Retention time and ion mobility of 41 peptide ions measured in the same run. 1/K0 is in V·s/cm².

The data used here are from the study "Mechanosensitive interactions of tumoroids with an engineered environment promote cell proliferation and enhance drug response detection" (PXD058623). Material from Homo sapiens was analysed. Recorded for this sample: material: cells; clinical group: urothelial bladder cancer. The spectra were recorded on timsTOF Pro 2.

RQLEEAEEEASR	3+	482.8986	8.8	0.772
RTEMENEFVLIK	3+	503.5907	28.8	0.777
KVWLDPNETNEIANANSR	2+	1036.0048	24.3	1.131
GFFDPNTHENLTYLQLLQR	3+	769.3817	38.8	0.986
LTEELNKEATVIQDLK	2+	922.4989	29.4	1.136
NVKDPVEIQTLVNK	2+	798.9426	24.9	1.027
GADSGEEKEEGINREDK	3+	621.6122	6.2	0.845
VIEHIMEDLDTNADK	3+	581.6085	25.7	0.787
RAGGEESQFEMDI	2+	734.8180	29.1	0.948
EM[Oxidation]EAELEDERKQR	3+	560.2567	7.1	0.776
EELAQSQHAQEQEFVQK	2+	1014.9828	13.9	1.137
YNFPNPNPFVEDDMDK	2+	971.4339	34.6	1.115
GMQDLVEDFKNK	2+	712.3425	28.8	1.003
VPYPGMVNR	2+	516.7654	18.2	0.818
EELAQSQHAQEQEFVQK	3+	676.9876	13.9	0.893
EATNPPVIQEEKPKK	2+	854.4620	9.3	1.028
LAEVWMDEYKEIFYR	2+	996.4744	39.6	1.197
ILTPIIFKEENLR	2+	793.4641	32.9	1.078
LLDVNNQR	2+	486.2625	13.3	0.812
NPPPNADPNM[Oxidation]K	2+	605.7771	6.3	0.846
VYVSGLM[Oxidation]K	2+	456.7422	15.2	0.782
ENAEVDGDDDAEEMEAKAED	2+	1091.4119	18.4	1.138
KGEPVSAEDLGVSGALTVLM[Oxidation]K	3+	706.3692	34.3	0.952
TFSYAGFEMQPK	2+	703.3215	30.6	0.981
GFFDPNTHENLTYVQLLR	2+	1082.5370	37.1	1.183
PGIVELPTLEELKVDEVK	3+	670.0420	37.3	0.903
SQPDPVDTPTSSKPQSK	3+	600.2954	8.6	0.800
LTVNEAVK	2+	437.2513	13.2	0.767
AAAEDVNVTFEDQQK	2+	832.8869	19.9	1.021
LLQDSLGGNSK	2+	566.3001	15.6	0.858
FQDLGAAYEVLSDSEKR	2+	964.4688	32.5	1.224
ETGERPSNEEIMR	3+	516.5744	10.3	0.769
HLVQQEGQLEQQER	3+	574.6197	10.7	0.840
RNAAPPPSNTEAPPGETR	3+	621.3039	8.1	0.772
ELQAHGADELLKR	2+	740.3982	15.9	1.009
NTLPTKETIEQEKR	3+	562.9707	10.5	0.832
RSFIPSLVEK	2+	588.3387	25.9	0.901
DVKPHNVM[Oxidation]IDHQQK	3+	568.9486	7.0	0.842
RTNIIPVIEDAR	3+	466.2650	25.8	0.763
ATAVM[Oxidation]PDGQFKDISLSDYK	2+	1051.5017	27.7	1.175
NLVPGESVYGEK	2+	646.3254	20.5	0.896